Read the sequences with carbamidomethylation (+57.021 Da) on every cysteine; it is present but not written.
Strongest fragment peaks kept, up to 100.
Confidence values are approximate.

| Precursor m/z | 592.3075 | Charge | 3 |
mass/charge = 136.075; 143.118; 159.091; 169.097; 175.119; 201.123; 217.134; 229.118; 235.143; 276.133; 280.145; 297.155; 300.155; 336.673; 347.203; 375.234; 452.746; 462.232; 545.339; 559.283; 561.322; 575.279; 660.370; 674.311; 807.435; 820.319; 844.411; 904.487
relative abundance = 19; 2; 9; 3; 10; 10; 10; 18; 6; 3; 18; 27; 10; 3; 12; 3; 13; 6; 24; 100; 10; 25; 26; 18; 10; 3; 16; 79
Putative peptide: VEAFQPAQPFDGIISR, 0.99
Matched intensity: 53%
Backbone bonds with an ion: 9 of 15
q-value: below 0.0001
From protein: Ribosomal RNA small subunit methyltransferase G (rsmG, P0A124)
Species: Pseudomonas putida
Precursor neutral mass: 1773.901 Da
Order not shown by the fragments: V1-E2, F4-Q5, P6-Q8, G12-I13, I14-S15
Assignments: y1 175.119, y3 375.234, y5 545.339, y6 660.370, y7 807.435, y8 904.487, y8++ 452.746, b2 229.118, b3 300.155, b5 575.279, a2 201.123, PA internal 169.097, FQ internal 276.133, QPA internal 297.155
Likely interfering peptide: WEDQFNLGLDPDTAR (3+), giving y3 347.203, y4 462.232, y5 559.283, y6 674.311, y8 844.411

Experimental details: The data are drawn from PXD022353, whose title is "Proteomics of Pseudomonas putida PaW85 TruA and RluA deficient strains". Organism of origin: Pseudomonas putida KT2440. Recorded for this sample: strain: PaW85 (KT2440 isogenic); material: whole cells; genotype: wild type; medium: M9 glucose + casamino acids; time: mid-log phase. Proteins were cut into peptides with trypsin. The spectra were recorded on LTQ Orbitrap XL.